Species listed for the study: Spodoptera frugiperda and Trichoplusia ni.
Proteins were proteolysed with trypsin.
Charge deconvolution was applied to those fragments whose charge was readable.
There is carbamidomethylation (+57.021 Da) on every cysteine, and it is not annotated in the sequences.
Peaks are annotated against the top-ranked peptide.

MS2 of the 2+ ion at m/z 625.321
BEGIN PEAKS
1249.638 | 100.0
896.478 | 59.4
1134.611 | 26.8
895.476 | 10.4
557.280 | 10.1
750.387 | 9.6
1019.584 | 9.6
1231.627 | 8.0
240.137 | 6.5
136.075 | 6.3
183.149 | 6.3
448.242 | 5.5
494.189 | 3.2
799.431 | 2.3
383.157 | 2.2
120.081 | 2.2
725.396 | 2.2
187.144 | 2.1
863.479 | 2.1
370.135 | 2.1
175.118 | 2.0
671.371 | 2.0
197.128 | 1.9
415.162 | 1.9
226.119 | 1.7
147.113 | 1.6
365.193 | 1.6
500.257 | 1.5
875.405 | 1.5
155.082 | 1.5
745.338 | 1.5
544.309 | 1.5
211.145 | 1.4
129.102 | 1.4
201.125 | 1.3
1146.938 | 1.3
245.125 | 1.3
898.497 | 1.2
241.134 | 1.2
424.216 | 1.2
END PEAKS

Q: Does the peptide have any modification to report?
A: Modifications to report: none.

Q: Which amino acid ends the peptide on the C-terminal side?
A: Arginine (R).

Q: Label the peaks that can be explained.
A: y(1) 175.118 | y(6) 750.387 | y(7) 863.479 | y(8) 1019.584 | y(9) 1134.611 | b(7) 875.405 | y(2)-NH3 245.125 | b(3)-NH3 370.135 | prec 1249.638 | imm(F) 120.081

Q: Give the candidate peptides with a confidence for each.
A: DDRLPMFLSR, 99%

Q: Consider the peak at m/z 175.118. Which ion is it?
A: m/z 175.118 is identified as y(1), representing the last residue (R), charge 1+.

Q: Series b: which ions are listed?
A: b7.

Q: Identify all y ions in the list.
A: y1, y6, y7, y8 and y9.